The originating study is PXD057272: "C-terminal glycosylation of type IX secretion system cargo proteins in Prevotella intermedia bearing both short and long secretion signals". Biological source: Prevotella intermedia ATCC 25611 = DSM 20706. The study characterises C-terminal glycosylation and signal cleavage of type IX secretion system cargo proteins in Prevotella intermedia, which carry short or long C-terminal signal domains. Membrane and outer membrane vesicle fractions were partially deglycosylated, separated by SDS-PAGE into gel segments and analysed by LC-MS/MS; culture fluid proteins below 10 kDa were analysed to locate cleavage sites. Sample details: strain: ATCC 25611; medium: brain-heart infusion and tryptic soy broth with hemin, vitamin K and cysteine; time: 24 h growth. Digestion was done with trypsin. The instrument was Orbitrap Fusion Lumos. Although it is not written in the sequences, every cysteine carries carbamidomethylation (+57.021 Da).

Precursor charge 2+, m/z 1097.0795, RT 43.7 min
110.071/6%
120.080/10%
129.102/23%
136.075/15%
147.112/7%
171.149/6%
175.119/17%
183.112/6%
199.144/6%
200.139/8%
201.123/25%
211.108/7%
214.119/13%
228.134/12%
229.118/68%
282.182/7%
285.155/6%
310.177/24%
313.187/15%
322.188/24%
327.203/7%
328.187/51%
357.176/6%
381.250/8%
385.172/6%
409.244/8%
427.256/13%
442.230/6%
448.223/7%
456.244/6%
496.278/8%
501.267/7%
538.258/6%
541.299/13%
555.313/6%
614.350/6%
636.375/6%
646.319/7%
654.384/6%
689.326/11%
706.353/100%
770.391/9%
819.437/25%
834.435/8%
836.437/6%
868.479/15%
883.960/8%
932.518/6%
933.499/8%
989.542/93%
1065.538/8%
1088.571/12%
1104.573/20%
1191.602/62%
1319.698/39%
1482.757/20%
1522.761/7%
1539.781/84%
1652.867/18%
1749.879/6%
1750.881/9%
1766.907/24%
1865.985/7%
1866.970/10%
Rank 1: EVVVNIGYKSDGIIPASEFR
Confidence: 99%
PTMs: none; Monoisotopic mass: 2192.1477 Da; Precursor mass error: -1.5 ppm; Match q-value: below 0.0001; Measured neutral mass: 2192.144 Da
Fragment annotation: 120.080 = imm. F, 136.075 = imm. Y, 171.149 = int(VV-CO), 175.119 = y1, 199.144 = int(VV), 200.139 = int(NI-CO), 201.123 = a2, 211.108 = b2-H2O, 214.119 = int(VN), 228.134 = int(NI), 229.118 = b2, 282.182 = int(IPA), 285.155 = int(NIG), 310.177 = b3-H2O, 313.187 = int(VVN), 322.188 = y2, 327.203 = int(VNI), 328.187 = b3, 381.250 = int(GIIP), 385.172 = int(PASE), 409.244 = b4-H2O, 427.256 = b4, 448.223 = int(NIGY), 538.258 = y4, 541.299 = b5, 636.375 = b6-H2O, 654.384 = b6, 689.326 = y6-NH3, 706.353 = y6, 770.391 = y14^2, 819.437 = y7, 883.960 = y16^2, 932.518 = y8, 933.499 = y17^2, 989.542 = y9, 1088.571 = p-NH3^2, 1104.573 = y10, 1191.602 = y11, 1319.698 = y12, 1482.757 = y13, 1522.761 = y14-NH3, 1539.781 = y14, 1652.867 = y15, 1749.879 = y16-NH3, 1750.881 = y16-NH3 isotope, 1766.907 = y16, 1865.985 = y17